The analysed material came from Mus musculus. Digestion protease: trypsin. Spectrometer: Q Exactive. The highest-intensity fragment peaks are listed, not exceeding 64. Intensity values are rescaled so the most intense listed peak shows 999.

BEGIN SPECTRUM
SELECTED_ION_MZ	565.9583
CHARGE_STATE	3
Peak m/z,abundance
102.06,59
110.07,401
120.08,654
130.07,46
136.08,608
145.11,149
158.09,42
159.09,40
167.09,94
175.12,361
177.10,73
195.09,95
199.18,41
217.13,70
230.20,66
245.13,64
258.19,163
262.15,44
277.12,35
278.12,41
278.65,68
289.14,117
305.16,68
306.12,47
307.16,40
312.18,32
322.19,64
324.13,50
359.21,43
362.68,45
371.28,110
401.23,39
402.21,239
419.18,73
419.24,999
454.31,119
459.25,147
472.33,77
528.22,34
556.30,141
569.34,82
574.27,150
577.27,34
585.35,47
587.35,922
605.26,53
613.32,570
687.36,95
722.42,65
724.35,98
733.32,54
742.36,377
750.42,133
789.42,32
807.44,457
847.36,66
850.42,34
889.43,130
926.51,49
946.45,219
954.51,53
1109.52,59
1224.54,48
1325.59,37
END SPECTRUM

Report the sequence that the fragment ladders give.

Since the precursor at m/z 565.9583 has charge 3+, its neutral mass is 1694.853 Da.

Series: y; read from: C-terminus; start: water plus a proton (19.018):
y1 175.12: +156.10 = R
y2 322.19: +147.07 = F
y3 419.24: +97.05 = P
y4 556.30: +137.06 = H
y5 613.32: +57.02 = G
y6 742.36: +129.04 = E
y7 889.43: +147.07 = F
y8 946.45: +57.02 = G
y9 1109.52: +163.07 = Y
y10 1224.54: +115.02 = D
y11 1325.59: +101.05 = T
Final y -> MH+: 370.27 = possibly L/I + L/I, after taking off the terminal +144.10

b series read N-terminus first; origin at a proton (1.007):
b1 258.19: +257.18 = L/I with the terminal +144.10
b2 371.28: +113.09 = L/I
b3 472.33: +101.05 = T
b4 587.35: +115.02 = D
b5 750.42: +163.07 = Y
b6 807.44: +57.02 = G
b7 954.51: +147.07 = F

The matching sequence is [+144.1021]-ILTDYGFEGHPFR, which has a calculated mass of 1694.854 Da. These steps cannot tell L from I.

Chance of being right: 0.99
What each peak is:
y1 175.12
y2 322.19
y3 419.24
y4 556.30
y4^2 278.65
y5 613.32
y5^2 307.16
y6 742.36
y7 889.43
y8 946.45
y9 1109.52
y10 1224.54
y11 1325.59
b1 258.19
b2 371.28
b3 472.33
b4 587.35
b5 750.42
b6 807.44
b7 954.51
y1-NH3 158.09
y2-NH3 305.16
y3-H2O 401.23
y3-NH3 402.21
y6-H2O 724.35
y6-H2O^2 362.68
b3-H2O 454.31
b4-H2O 569.34
b6-H2O 789.42
a1 230.20
a5 722.42
a7 926.51
internal-GH-CO 167.09
internal-GH 195.09
internal-PF-CO 217.13
internal-PF 245.13
internal-FE 277.12
internal-EGH-H2O 306.12
internal-EGH 324.13
immonium E 102.06
immonium H 110.07
immonium F 120.08
immonium Y 136.08
whole tag 145.11